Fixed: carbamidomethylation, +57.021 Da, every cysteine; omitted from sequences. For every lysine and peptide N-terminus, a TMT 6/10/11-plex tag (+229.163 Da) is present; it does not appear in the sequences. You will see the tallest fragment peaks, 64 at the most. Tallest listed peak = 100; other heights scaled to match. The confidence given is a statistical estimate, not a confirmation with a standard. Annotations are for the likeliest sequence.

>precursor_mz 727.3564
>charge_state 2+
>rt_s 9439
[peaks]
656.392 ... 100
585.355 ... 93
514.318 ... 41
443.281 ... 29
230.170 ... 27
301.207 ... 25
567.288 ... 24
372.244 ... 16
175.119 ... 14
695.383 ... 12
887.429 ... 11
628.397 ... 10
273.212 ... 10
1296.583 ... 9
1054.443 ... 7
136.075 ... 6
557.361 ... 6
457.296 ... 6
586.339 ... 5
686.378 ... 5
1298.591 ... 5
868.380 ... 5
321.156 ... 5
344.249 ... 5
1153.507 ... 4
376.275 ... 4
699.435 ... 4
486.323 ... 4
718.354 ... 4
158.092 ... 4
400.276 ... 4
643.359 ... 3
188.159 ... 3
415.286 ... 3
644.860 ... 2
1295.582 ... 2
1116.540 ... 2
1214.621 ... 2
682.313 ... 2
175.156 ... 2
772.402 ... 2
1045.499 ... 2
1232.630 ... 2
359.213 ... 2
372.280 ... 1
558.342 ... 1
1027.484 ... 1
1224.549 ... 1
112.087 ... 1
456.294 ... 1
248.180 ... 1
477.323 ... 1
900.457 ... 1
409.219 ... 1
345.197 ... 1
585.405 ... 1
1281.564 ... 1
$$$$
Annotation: [(175.119, "y1 +R"), (409.219, "y3 +AY"), (567.288, "y5 +GT"), (682.313, "y6 +D"), (868.380, "y8 +GE"), (1054.443, "y10 +GE"), (1153.507, "y11 +V"), (301.207, "b1 +A"), (400.276, "b2 +V"), (457.296, "b3 +G"), (586.339, "b4 +E"), (643.359, "b5 +G"), (772.402, "b6 +E"), (887.429, "b7 +D"), (1045.499, "b9 +GT"), (1116.540, "b10 +A"), (158.092, "y1-NH3"), (321.156, "y2-NH3"), (1027.484, "b9-H2O"), (273.212, "a1"), (372.280, "a2"), (558.342, "a4"), (718.354, "prec-H2O++"), (112.087, "imm. R-NH3"), (136.075, "imm. Y"), (230.170, "cleaved tag")]
Putative IDs:
1. AVGEGEDGTAYR - very high, 99%
Chemical formula: C58[13C]4H97N16[15N]O23 | Theoretical neutral mass: 1452.7048 Da | Bond coverage: 10 of 11 | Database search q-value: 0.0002 | Residues the ladder does not order: G8-T9

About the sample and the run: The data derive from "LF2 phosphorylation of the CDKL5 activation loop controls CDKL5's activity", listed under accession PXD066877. Species of origin: Chlamydomonas reinhardtii. Sample conditions: method: TMT 6-plex, Q Exactive Plus. The protease used was trypsin. Ion dissociation was performed by HCD.